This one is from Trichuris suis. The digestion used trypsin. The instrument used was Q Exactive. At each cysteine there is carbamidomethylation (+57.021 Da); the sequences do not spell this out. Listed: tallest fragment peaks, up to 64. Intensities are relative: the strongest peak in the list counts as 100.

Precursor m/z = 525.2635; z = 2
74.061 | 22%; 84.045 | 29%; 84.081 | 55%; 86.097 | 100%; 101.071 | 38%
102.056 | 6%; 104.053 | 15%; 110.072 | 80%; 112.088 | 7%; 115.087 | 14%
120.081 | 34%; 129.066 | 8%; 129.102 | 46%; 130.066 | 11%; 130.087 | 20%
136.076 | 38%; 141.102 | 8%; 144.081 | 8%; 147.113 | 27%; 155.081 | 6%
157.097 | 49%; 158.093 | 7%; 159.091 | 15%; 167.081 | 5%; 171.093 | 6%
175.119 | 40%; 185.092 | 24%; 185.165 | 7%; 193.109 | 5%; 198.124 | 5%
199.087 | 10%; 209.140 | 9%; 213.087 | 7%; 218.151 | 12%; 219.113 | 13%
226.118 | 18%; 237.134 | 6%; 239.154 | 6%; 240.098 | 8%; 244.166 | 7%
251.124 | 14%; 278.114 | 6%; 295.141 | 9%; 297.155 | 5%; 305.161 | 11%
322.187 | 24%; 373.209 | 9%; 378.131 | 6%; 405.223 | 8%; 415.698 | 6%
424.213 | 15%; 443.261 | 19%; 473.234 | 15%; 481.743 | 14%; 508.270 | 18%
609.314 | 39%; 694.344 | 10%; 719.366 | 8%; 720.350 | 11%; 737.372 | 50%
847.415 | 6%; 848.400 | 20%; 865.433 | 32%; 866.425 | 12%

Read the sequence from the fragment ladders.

At charge 2+, a precursor m/z of 525.2635 gives a neutral mass of 1048.512 Da.

Take water plus a proton (19.018) as the start and read the y series from the C-terminus:
y1 175.119: +156.101 = R
y2 322.187: +147.068 = F
y3 508.270: +186.083 = W
y4 609.314: +101.044 = T
y5 737.372: +128.058 = Q
y6 865.433: +128.061 = Q
Last y -> MH+ (whole peptide): 184.09 = tentatively P + S, order unknown

Result: (184.09 Da)QQTWFR, incomplete where a mass is shown.

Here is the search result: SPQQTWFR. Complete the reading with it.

Gap 184.09 -> SP (184.085)
Peptide mass: 1048.509 Da (calculated).

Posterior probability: 0.99
Annotated peaks:
- 175.119: y1
- 322.187: y2
- 508.270: y3
- 609.314: y4
- 305.161: y4^2+
- 737.372: y5
- 865.433: y6
- 481.743: y7^2+
- 185.092: b2
- 158.093: y1-17
- 719.366: y5-18
- 720.350: y5-17
- 847.415: y6-18
- 848.400: y6-17
- 424.213: y6-18^2+
- 473.234: y7-17^2+
- 167.081: b2-18
- 295.141: b3-18
- 157.097: a2
- 74.061: immonium T
- 84.045: immonium Q-17
- 101.071: immonium Q
- 112.088: immonium R-17
- 120.081: immonium F
- 159.091: immonium W